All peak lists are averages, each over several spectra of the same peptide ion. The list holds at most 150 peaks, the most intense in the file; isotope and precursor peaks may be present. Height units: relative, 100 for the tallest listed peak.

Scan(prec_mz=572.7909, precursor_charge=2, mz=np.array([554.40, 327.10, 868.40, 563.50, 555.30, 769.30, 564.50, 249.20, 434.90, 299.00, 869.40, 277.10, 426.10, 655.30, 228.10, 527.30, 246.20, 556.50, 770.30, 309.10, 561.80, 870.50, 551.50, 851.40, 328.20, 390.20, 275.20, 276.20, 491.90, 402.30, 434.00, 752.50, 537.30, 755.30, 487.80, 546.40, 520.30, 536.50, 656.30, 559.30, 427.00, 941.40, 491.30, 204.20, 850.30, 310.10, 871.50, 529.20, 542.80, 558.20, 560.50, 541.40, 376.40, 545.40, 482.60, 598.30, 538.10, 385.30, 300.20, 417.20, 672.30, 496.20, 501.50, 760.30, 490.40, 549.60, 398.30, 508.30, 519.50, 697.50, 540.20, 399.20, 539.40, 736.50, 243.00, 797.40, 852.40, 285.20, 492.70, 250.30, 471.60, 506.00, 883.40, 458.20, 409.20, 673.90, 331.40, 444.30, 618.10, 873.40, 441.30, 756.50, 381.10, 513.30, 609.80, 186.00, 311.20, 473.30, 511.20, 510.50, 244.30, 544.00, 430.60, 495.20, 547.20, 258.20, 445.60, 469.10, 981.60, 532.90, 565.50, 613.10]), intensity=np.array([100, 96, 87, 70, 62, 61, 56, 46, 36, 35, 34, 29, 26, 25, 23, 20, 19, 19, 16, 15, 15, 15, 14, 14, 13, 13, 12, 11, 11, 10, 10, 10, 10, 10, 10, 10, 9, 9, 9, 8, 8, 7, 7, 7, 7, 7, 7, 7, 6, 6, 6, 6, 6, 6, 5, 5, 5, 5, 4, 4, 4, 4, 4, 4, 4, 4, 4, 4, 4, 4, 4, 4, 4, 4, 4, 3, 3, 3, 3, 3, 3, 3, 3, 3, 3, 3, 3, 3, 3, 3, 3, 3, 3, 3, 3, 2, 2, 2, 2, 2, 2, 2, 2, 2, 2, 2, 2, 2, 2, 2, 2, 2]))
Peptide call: YIVNGAHDAGK (99%)
PTMs: none
Molecular formula: C50H77N15O16
Calculated mass: 1143.5673 Da
Intensity explained: 37%
Source protein: Probable eukaryotic translation initiation factor 5 (tif5, Q09689)
Residues: 75-85
Protein's organism: Schizosaccharomyces pombe
Order not fixed by the main ion series: Y1-I2, G10-K11
Peak assignments: 204.20 (y2); 275.20 (y3); 390.20 (y4); 527.30 (y5); 598.30 (y6); 655.30 (y7); 769.30 (y8); 868.40 (y9); 434.90 (y9(2+)); 277.10 (b2); 755.30 (b7); 941.40 (b9); 851.40 (y9-NH3); 473.30 (b4-NH3); 529.20 (b5-H2O); 249.20 (a2); 563.50 (parent-H2O(2+)); 656.30 (y7 M+1); 770.30 (y8 M+1); 869.40 (y9 M+1)

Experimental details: Sample: Schizosaccharomyces pombe. MS/MS fragmentation: CID. Low-resolution MS/MS; allow 0.5 m/z on fragment masses.